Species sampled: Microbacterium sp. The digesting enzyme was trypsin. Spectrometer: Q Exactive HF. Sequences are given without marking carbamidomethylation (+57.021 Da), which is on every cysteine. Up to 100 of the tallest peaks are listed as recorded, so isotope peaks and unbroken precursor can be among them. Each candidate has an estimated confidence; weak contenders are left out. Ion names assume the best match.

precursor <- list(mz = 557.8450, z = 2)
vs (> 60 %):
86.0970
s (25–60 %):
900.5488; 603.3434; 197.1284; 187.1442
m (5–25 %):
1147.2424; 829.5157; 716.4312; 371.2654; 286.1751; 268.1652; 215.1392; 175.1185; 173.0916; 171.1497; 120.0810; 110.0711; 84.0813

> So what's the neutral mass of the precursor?
The neutral mass is 1113.675 Da, from (m/z − 1.00728) × 2.

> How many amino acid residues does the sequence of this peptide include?
Peptide length = 10 residues.

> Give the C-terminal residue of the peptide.
Arginine, written R.

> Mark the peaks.
86.0970 → immonium L/I
173.0916 → int TA
175.1185 → y1
187.1442 → a2
197.1284 → b2-H2O
215.1392 → b2
268.1652 → b3-H2O
286.1751 → b3
603.3434 → y5
716.4312 → y6
829.5157 → y7
900.5488 → y8

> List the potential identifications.
  LTALLSVLER	secure

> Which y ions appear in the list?
y1, y5, y6, y7 and y8.

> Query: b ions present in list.
b2 and b3.

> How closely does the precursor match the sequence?
We calculate m/z 557.8452, so the error is -0.3 ppm.

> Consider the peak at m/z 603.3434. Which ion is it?
The peak at m/z 603.3434 is assigned to y5, which represents the last 5 residues (SVLER), charge 1+.